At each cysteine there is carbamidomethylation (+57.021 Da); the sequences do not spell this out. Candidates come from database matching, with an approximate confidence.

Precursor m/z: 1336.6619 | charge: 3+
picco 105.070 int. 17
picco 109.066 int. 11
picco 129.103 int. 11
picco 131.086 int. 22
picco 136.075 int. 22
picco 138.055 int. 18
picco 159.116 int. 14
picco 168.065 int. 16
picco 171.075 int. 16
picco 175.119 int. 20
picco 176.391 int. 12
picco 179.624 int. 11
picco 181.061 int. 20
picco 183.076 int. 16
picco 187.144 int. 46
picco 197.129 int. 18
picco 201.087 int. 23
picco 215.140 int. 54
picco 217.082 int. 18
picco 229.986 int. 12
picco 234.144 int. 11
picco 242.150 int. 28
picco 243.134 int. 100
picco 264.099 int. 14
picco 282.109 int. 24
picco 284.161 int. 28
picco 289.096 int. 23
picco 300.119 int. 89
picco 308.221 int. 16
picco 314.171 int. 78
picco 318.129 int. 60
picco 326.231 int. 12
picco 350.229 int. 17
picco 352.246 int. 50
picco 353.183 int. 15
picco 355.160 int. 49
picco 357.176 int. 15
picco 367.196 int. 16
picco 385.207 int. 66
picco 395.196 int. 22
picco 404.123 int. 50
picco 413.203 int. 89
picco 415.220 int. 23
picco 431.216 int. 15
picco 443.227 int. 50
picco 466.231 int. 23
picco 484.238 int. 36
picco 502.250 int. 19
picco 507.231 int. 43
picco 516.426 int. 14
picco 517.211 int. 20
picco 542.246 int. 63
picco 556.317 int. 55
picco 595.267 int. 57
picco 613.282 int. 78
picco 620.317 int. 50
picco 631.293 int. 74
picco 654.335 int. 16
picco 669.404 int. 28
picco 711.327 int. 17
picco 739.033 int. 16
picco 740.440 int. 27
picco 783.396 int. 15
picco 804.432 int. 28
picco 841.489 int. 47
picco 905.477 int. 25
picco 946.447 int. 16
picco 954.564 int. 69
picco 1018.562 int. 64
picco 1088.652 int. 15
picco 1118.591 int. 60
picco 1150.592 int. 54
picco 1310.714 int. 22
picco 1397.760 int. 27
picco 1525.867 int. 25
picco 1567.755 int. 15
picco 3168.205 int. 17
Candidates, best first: {"ESTLEAIGYICQDIDPEQLQDKSNEILTAIIQGM[Oxidation]R": "very likely"}
Elemental formula: C170H279N45O62S2
Calculated monoisotopic mass: 4006.9504 Da
Error: +3.4 ppm
Bond coverage: 11 of 34
From protein: Importin subunit beta-1 (KPNB1, Q14974)
Protein positions: 148-182
Precursor neutral mass: 4006.964 Da
What each peak is:
ion	m/z
y1	175.119
y4	507.231
y5	620.317
y7	804.432
y8	905.477
y9	1018.562
y20 2+	1150.592
b2	217.082
b3	318.129
b4	431.216
b6	631.293
y5-CH4SO	556.317
y6-CH4SO	669.404
y7-CH4SO	740.440
y8-CH4SO	841.489
y14-CH4SO	1525.867
y20-CH4SO 2+	1118.591
b3-H2O	300.119
b4-H2O	413.203
b5-H2O	542.246
b6-H2O	613.282
b8-H2O	783.396
b9-H2O	946.447
int. AIG	242.150
int. LEA	314.171
int. PEQ	355.160
int. QDI	357.176
int. CQD	404.123
int. TLEA	415.220
int. PEQLQD	711.327
immonium Y	136.075

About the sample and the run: The sample comes from Homo sapiens. Experimental condition: material: peripheral blood mononuclear cells; treatment: untreated control; extract: cytoplasmic proteins; method: LC-MS/MS, Q Exactive. The enzyme used for digestion was trypsin. Fragmented using HCD.